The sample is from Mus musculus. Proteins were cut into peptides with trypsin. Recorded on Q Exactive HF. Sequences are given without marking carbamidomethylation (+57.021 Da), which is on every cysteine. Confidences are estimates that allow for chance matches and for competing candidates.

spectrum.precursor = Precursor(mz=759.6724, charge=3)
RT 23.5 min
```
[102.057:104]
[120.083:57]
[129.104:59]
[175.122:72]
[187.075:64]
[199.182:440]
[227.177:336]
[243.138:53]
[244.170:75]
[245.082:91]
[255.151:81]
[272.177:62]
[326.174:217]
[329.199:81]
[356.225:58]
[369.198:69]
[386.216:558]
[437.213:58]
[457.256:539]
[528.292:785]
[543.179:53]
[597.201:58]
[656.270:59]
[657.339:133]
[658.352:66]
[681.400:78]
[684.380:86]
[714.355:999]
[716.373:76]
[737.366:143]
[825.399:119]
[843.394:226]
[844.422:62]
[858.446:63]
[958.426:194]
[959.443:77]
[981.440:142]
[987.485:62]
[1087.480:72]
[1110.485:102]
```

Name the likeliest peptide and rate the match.
LLEPLDLS(+79.97)GGDEDEGEAAGGPR 0.99

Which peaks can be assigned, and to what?
immonium E 102.06, y1 175.12, a2 199.18, b2 227.18, internal-LE 243.14, y2-NH3 255.15, y2 272.18, internal-PLD 326.17, y3 329.20, b3 356.23, y4-NH3 369.20, y4 386.22, y5 457.26, y6 528.29, y7 657.34, b6 681.40, y8 714.36, y9-H2O 825.40, y9 843.39, y10 958.43, y11 1087.48

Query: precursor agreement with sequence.
+4.7 ppm, based on a calculated m/z of 759.6688.

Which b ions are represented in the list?
b2, b3 and b6.

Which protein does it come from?
Superkiller complex protein 2 (Skic2, Q6NZR5), residues 214 to 235 (shared; other genes: 1).

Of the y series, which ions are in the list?
y1, y2, y3, y4, y5, y6, y7, y8, y9, y10 and y11.